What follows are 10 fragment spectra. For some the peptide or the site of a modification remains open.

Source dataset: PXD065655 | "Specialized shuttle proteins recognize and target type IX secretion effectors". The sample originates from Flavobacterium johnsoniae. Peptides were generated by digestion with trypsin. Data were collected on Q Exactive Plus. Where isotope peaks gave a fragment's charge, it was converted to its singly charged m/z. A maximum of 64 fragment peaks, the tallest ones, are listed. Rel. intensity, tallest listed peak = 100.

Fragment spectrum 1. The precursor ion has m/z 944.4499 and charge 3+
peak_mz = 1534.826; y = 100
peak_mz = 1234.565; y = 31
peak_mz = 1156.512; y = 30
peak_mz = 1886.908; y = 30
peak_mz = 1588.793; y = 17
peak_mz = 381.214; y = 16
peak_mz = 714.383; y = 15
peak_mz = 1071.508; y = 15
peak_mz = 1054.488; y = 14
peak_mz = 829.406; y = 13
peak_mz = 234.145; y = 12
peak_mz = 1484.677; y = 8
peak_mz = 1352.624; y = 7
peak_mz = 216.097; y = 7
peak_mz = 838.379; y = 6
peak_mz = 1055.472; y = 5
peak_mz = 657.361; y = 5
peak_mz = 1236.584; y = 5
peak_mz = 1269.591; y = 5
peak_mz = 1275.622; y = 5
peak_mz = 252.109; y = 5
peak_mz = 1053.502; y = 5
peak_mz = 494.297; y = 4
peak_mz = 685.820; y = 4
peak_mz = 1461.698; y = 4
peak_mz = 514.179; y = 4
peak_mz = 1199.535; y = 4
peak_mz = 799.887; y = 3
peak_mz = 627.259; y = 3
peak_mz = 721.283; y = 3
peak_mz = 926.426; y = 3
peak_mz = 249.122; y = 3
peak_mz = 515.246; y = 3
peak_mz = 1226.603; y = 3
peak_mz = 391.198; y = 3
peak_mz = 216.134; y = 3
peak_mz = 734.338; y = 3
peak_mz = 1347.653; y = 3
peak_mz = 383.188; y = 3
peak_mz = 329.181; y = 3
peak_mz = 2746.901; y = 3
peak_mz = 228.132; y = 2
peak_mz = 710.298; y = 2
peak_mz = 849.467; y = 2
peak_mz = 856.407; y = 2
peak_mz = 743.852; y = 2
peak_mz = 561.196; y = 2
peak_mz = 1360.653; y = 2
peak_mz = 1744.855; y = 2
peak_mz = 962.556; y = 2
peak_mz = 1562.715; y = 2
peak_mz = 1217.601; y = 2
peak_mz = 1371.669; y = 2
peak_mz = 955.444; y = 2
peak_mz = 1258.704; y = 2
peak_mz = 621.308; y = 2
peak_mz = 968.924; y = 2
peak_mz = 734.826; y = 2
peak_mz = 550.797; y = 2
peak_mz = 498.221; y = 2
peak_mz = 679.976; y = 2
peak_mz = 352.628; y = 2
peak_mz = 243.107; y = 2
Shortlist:
1) IADNTKPDGEDITNLYQNN[+0.9840]GYLFSK, 0.98
PTMs: deamidation on N19
Formula: C124H187N31O45
Share of listed intensity explained: 50%
Identified fragments: 234.145 y2; 381.214 y3; 494.297 y4; 657.361 y5; 329.181 y5^2+; 714.383 y6; 829.406 y7; 1071.508 y9; 1234.565 y10; 1347.653 y11; 1461.698 y12; 515.246 b5; 1156.512 b11; 1269.591 b12; 685.820 b13^2+; 1484.677 b14; 216.134 y2-18; 926.426 y8-17; 1053.502 y9-18; 1054.488 y9-17; 498.221 b5-17; 838.379 b8-17; 1352.624 b13-18; 734.338 b14-17^2+; 216.097 NT internal; 228.132 NL internal; 243.107 QN internal; 391.198 NLY internal; 514.179 PDGED internal; 627.259 PDGEDI internal

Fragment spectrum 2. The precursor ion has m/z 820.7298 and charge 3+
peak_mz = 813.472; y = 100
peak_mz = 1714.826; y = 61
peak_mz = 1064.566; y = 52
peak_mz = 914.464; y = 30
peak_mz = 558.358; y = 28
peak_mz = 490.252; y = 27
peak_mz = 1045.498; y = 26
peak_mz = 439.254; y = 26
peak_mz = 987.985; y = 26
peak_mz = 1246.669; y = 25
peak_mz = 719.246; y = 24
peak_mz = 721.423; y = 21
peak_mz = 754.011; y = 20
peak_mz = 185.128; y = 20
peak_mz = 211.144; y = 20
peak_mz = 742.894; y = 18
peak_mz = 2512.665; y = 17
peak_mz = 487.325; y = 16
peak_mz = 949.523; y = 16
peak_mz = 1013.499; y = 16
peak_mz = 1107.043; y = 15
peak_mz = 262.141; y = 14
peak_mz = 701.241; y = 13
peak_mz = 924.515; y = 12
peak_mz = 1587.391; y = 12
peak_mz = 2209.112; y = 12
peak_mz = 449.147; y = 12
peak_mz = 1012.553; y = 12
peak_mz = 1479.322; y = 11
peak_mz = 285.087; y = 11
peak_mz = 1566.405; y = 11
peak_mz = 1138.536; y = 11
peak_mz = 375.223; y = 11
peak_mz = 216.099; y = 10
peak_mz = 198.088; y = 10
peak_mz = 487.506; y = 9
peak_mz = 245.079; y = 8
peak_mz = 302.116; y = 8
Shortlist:
1) AIWDM[+15.9949]IN[+0.9840]DTHSFAQPLLDIDK, 0.95
PTMs: oxidation on M5 and deamidation on N7
Formula: C110H166N26O36S
Share of listed intensity explained: 60%
Identified fragments: 262.141 y2; 375.223 y3; 490.252 y4; 813.472 y7; 1012.553 y9; 1246.669 y11; 742.894 y13^2+; 1714.826 y15; 914.464 y16^2+; 987.985 y17^2+; 1045.498 y18^2+; 1138.536 y19^2+; 185.128 b2; 924.515 y8-17; 1013.499 y18-64^2+; 211.144 PL internal; 302.116 WD internal; 439.254 PLLD internal; 449.147 WDM[+15.9949] internal

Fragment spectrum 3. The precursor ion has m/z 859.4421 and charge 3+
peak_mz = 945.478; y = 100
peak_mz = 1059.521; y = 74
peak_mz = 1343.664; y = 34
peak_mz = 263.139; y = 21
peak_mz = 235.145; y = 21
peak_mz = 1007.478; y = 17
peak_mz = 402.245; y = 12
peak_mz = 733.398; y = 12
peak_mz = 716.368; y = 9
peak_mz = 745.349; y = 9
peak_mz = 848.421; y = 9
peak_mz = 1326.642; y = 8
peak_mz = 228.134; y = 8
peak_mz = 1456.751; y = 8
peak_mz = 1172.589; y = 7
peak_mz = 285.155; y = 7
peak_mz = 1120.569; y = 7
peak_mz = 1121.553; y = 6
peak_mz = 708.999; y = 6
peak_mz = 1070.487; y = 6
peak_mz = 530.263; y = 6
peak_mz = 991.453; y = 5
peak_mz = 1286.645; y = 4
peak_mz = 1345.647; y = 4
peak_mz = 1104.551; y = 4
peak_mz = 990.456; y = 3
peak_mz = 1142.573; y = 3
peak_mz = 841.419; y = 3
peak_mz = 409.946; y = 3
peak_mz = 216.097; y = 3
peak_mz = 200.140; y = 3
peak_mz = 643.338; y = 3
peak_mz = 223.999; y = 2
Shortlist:
1) YVINTSTNNIIGNINPDW[+31.9898]IGGIR, 0.85
PTMs: dioxidation on W18
Formula: C113H178N32O37
Share of listed intensity explained: 86%
Identified fragments: 402.245 y4; 733.398 y6; 848.421 y7; 945.478 y8; 1059.521 y9; 530.263 y9^2+; 1286.645 y11; 1343.664 y12; 1456.751 y13; 263.139 b2; 1007.478 b9; 1120.569 b10; 716.368 y6-17; 1326.642 y12-17; 990.456 b9-17; 235.145 a2; 200.140 IN-28 internal; 216.097 NT internal; 228.134 IN internal; 285.155 IGN internal

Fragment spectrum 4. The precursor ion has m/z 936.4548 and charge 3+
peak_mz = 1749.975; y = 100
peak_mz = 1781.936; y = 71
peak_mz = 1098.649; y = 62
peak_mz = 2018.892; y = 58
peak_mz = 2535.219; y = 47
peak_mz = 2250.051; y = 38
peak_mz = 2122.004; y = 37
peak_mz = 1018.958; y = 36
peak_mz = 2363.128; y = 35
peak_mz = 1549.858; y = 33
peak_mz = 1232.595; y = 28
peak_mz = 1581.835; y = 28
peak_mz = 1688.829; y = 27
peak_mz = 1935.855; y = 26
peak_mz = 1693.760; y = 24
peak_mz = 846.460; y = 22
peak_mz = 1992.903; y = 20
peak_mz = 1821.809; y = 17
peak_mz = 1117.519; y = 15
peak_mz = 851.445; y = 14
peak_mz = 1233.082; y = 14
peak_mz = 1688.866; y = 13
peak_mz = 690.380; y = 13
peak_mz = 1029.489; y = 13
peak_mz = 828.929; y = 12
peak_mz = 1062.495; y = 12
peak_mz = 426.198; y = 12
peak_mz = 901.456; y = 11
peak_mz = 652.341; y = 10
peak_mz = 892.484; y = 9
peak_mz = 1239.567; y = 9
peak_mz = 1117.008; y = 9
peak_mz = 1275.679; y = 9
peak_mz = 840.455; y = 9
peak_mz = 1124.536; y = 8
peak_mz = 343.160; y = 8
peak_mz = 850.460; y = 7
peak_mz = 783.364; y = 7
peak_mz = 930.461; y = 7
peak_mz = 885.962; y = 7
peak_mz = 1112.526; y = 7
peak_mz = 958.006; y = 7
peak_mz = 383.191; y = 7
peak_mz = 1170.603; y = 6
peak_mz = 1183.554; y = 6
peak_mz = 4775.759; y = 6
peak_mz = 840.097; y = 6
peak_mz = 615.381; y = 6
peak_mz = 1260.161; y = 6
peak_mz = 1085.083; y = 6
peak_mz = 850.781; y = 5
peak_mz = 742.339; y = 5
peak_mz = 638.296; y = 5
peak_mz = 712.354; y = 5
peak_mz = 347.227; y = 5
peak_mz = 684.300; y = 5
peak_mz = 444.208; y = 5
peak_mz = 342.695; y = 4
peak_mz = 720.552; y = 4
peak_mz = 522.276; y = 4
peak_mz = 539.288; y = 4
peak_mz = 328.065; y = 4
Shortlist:
1) DGVATLQGDFAGYKDC[+57.0215]YVGVSTLNQK at M+1, 0.90
PTMs: carbamidomethylation on C16
Formula: C122H188N32O42S
Share of listed intensity explained: 26%
Identified fragments: 690.380 y6; 846.460 y8; 2122.004 y19; 2250.051 y20; 2363.128 y21; 1232.595 y22^2+; 2535.219 y23; 343.160 b4; 444.208 b5; 712.354 b14^2+; 1117.008 y20-17^2+; 426.198 b5-18; 539.288 b6-18; 1117.519 y20-17^2+ iso1

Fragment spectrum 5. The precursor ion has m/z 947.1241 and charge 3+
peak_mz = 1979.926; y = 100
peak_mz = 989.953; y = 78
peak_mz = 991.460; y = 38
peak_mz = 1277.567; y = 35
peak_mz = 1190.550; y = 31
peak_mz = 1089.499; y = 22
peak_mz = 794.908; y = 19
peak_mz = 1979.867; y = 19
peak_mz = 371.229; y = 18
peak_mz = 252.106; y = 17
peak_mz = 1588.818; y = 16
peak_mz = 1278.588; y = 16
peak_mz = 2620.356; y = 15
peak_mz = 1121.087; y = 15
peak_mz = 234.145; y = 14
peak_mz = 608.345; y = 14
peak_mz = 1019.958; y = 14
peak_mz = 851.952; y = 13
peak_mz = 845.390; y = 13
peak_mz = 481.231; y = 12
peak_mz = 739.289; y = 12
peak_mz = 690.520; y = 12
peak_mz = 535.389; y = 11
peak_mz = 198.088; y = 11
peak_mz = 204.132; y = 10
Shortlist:
1) AVVTFDNLPAGEYAISTYHDENINGK at M+1, 0.60
Identified fragments: 204.132 y2; 1089.499 y9; 1190.550 y10; 1277.567 y11; 989.953 y18^2+; 371.229 b4

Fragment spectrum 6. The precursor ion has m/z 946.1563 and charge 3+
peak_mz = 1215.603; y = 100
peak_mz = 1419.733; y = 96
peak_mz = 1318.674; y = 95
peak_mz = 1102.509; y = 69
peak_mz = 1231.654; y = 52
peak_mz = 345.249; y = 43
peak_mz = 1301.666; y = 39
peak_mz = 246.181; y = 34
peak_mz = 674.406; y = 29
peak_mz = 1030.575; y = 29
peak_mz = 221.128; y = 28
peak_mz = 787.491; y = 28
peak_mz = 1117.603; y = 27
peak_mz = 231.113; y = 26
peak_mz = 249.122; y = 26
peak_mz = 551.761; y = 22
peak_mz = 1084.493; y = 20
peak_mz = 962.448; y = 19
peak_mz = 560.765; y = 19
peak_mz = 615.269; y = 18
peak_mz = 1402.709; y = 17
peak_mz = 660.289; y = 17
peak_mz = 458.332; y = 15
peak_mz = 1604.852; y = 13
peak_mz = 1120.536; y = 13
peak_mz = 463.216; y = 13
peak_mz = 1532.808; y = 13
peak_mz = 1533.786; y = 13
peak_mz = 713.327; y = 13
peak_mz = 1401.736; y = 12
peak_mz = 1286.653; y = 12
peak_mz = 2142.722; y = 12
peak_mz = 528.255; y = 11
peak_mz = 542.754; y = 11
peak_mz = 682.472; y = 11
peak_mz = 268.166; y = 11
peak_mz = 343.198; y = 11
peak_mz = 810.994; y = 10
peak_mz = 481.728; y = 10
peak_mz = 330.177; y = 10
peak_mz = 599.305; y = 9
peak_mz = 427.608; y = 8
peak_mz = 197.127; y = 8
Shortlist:
1) FTVN[+0.9840]GGTANVGTIALTSNSNELSEIVVK, 0.98
PTMs: deamidation on N4
Formula: C122H202N32O45
Share of listed intensity explained: 80%
Identified fragments: 246.181 y2; 345.249 y3; 458.332 y4; 674.406 y6; 787.491 y7; 1030.575 y9; 1117.603 y10; 1231.654 y11; 1318.674 y12; 1419.733 y13; 1532.808 y14; 249.122 b2; 463.216 b4; 962.448 b10; 1120.536 b12; 1301.666 y12-17; 1401.736 y13-18; 1402.709 y13-17; 231.113 b2-18; 330.177 b3-18; 660.289 b7-18; 1102.509 b12-18; 1215.603 b13-18; 1286.653 b14-18; 221.128 a2; 343.198 GTIA internal

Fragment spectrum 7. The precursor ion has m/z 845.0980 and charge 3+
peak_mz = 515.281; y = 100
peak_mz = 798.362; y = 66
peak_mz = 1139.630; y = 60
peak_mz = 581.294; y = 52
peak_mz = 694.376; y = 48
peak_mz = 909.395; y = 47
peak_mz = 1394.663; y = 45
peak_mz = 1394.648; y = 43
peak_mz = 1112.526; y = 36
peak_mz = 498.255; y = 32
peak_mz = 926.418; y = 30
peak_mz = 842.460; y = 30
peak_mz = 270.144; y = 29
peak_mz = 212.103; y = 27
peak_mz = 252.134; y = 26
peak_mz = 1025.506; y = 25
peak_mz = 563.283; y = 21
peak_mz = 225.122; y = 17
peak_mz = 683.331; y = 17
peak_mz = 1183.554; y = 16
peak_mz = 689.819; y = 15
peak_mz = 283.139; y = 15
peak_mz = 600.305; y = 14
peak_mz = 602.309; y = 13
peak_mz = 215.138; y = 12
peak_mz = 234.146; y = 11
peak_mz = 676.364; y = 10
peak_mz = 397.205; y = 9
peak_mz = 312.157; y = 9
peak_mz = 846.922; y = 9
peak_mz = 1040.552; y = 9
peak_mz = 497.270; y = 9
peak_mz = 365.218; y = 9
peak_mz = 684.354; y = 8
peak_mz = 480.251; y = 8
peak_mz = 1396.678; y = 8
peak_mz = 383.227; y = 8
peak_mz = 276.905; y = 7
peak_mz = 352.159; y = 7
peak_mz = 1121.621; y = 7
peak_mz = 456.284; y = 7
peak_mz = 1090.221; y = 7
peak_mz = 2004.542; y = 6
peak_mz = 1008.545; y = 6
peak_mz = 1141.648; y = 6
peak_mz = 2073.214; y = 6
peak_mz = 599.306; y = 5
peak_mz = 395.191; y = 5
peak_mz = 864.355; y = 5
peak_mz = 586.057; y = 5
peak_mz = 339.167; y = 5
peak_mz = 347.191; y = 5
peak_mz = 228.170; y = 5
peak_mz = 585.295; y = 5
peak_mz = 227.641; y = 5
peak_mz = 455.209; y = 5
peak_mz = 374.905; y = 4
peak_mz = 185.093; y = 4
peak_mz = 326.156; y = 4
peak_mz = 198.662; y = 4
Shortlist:
1) VKDIVTADPSLPNASVQN[+0.9840]GTQYSK, 0.98
PTMs: deamidation on N18
Formula: C109H177N29O40
Share of listed intensity explained: 38%
Identified fragments: 234.146 y2; 397.205 y3; 683.331 y6; 798.362 y7; 926.418 y8; 1112.526 y10; 1183.554 y11; 1394.648 y13; 228.170 b2; 456.284 b4; 842.460 b8; 1139.630 b11; 909.395 y8-17; 1008.545 b10-18; 1121.621 b11-18; 283.139 PNA internal

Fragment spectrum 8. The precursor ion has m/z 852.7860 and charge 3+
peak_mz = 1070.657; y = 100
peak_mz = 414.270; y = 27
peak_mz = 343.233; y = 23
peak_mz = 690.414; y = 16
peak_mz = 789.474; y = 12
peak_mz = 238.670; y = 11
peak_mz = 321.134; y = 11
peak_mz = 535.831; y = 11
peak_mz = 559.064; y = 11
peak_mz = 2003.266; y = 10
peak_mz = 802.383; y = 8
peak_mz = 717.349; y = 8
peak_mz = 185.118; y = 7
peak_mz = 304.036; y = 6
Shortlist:
1) TTSSGISTITYGDTTPALVYIAPVK, 0.60
Identified fragments: 343.233 y3; 414.270 y4; 690.414 y6; 1070.657 y10; 535.831 y10^2+

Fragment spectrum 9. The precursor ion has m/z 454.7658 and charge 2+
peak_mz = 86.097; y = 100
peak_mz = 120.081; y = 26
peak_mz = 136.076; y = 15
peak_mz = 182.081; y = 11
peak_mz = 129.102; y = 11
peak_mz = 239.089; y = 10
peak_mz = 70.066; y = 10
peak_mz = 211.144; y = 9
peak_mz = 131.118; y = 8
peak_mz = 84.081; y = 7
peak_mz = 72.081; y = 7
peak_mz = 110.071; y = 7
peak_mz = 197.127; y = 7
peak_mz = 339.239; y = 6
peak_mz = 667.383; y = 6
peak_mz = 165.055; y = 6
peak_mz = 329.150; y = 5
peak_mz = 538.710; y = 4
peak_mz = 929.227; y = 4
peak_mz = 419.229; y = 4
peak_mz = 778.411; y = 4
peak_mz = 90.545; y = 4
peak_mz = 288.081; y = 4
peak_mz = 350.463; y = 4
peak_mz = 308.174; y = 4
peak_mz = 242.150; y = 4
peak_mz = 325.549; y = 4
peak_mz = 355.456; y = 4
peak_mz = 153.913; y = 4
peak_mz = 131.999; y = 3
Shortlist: unassigned

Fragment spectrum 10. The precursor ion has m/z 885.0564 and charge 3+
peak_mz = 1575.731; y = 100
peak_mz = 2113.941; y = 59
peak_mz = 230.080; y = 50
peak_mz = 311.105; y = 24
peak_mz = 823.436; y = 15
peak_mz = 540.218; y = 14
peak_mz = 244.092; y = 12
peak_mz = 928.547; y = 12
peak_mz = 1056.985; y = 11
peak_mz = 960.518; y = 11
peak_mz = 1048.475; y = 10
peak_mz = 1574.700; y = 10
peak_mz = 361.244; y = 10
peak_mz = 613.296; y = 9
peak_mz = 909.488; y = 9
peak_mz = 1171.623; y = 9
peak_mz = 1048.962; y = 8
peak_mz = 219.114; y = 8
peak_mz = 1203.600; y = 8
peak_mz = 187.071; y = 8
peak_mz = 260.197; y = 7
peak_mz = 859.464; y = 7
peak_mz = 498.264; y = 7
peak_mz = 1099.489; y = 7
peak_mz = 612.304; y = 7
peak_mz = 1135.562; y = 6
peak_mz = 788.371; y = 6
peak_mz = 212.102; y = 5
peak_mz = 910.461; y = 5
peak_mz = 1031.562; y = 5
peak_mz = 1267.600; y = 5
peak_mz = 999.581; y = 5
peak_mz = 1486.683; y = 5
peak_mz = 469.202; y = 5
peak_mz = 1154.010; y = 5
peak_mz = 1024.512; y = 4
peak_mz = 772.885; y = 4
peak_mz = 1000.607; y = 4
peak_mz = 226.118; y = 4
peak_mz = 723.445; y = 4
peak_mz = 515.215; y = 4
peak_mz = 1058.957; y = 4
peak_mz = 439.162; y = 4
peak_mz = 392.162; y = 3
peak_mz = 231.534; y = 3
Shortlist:
1) YM[+15.9949]QTPQENASGYDQNSPIN[+0.9840]HVDK, 0.85
PTMs: oxidation on M2 and deamidation on N19
Formula: C111H165N31O43S
Share of listed intensity explained: 36%
Identified fragments: 498.264 y4; 613.296 y5; 823.436 y7; 910.461 y8; 1024.512 y9; 1267.600 y11; 1574.700 y14; 2113.941 y19; 311.105 b2; 439.162 b3; 540.218 b4; 1048.475 y19-18^2+; 1048.962 y19-17^2+; 1099.489 y20-17^2+; 469.202 PQEN internal